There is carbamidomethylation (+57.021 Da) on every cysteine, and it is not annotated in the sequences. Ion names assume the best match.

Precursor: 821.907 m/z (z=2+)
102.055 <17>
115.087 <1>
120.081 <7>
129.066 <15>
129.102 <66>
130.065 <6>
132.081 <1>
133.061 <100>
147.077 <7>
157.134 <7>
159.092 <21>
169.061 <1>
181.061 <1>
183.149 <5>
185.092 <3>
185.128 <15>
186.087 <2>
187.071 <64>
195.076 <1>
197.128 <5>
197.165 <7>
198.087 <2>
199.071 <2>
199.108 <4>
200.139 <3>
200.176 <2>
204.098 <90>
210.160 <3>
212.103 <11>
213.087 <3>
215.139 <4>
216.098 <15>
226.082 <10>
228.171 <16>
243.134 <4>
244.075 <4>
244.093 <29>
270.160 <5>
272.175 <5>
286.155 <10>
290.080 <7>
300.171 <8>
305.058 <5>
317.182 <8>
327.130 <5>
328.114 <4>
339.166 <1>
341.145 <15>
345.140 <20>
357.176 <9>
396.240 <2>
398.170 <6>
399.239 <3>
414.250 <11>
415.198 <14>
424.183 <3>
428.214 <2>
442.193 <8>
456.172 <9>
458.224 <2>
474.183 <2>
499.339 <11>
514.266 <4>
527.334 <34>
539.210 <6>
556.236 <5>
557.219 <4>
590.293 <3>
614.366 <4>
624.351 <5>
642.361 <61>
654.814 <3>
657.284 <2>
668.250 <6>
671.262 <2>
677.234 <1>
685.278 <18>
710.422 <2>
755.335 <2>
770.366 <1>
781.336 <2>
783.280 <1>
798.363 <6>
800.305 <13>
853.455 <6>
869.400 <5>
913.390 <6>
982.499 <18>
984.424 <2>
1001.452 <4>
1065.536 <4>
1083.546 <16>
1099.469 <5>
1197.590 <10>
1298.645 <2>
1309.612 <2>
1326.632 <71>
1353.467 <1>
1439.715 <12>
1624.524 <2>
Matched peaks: y(1) +N 133.061, y(2) +A 204.098, y(3) +I 317.182, y(9) 1001.452, b(2) +KV 228.171, b(3) +W 414.250, b(4) +L 527.334, b(5) +D 642.361, b(7) +PN 853.455, b(8) +E 982.499, b(9) +T 1083.546, b(10) +N 1197.590, b(11) +E 1326.632, b(12) +I 1439.715, y(2)-H2O 186.087, y(2)-NH3 187.071, y(4)-H2O 428.214, y(9)-NH3 984.424, b(2)-H2O 210.160, b(3)-H2O 396.240, b(5)-H2O 624.351, b(9)-H2O 1065.536, b(10)-H2O 2+ 590.293, b(11)-NH3 1309.612, b(11)-H2O 2+ 654.814, a(2) 200.176, a(4) 499.339, a(5) 614.366, a(11) 1298.645, internal IA-CO 157.134, internal DP-CO 185.092, internal IA 185.128, internal TN-H2O 198.087, internal PN 212.103, internal DP 213.087, internal EI-CO 215.139, internal TN 216.098, internal NE-H2O 226.082, internal EI 243.134, internal NE 244.093, internal WL-CO 272.175, internal VW 286.155, internal WL 300.171, internal DPN 327.130, internal NEI-H2O 339.166, internal PNE 341.145, internal NET 345.140, internal NEI 357.176, internal VWL 399.239, internal WLD 415.198, internal PNET 442.193, internal DPNE 456.172, internal TNEI 458.224, internal ETNE 474.183, internal VWLD 514.266, internal PNETN 556.236, internal PNETNE 685.278, imm. E 102.055, imm. W 159.092
Sequences that fit:
- KVWLDPNETNEIAN [confident, 99%]
Modifications: none
Monoisotopic mass: 1641.7999 Da
Bond coverage: 11 of 13
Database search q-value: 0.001

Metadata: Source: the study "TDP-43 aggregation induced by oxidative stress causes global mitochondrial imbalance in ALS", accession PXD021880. Sample from Mus musculus. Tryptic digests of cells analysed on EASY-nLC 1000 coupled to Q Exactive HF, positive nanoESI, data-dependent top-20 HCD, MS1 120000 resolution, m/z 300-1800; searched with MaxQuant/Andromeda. Proteins were proteolysed with trypsin. The peptides were measured on Q Exactive HF. Fragment m/z values are singly charged equivalents where a charge could be assigned, and as recorded otherwise.